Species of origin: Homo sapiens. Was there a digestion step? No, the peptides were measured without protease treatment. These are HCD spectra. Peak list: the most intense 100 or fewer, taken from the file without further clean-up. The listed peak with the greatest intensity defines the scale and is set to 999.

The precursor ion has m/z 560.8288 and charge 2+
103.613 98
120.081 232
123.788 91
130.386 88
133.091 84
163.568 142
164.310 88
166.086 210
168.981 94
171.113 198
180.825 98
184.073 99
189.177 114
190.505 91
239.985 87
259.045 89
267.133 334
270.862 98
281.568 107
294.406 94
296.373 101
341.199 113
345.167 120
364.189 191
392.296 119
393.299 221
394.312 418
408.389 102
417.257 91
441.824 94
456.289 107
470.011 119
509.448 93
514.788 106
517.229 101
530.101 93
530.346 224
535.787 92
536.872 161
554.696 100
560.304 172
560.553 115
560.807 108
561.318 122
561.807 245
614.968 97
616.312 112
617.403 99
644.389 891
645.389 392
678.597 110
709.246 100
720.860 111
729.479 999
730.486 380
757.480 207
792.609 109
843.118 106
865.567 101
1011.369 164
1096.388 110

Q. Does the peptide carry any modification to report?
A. Negative.

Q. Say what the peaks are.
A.
- 166.086: y1
- 267.133: y2
- 364.189: y3
- 417.257: b3
- 530.346: b4
- 644.389: b5
- 757.480: b6
- 729.479: a6
- 120.081: imm F
- 645.389: b5 isotope
- 730.486: a6 isotope

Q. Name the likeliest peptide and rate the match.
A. RFILNLPTF
Confidence: almost certain, 99%